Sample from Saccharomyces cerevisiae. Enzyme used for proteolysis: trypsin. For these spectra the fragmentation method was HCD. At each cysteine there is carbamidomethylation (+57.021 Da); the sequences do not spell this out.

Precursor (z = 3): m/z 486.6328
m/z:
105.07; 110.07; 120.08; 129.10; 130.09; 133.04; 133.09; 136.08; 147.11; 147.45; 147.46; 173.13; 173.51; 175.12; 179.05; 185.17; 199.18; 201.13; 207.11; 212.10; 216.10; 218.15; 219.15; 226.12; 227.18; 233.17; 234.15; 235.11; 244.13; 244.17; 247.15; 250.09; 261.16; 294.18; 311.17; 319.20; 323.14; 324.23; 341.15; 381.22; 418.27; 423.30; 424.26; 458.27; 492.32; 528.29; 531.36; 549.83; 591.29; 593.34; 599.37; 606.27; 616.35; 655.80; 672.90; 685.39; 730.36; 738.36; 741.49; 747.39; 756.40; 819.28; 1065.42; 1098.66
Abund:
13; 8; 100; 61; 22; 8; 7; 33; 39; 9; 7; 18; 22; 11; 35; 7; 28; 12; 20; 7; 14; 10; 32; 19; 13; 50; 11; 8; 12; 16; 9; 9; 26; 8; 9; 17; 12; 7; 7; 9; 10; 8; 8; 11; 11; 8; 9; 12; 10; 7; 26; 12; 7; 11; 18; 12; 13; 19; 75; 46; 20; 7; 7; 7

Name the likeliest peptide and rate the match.
IFVDNKPIIVTAK - almost certain

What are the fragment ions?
{"y1": 147.11, "y2": 218.15, "y3": 319.20, "y4": 418.27, "y5": 531.36, "y7": 741.49, "y9++": 492.32, "y10": 1098.66, "y10++": 549.83, "y11++": 599.37, "y12++": 672.90, "b2": 261.16, "y1-H2O": 129.10, "y1-NH3": 130.09, "y2-NH3": 201.13, "a2": 233.17, "internal-PII": 324.23, "internal-PIIV": 423.30, "imm F": 120.08}

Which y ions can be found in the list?
y1, y2, y3, y4, y5, y7, y9, y10, y11 and y12.

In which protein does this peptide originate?
Uncharacterized protein YOL098C (YOL098C, Q12496), residues 443 to 455.

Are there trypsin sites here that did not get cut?
Missed sites: 0.

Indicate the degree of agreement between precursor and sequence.
Calculation gives m/z 486.6291, hence an error of +7.7 ppm.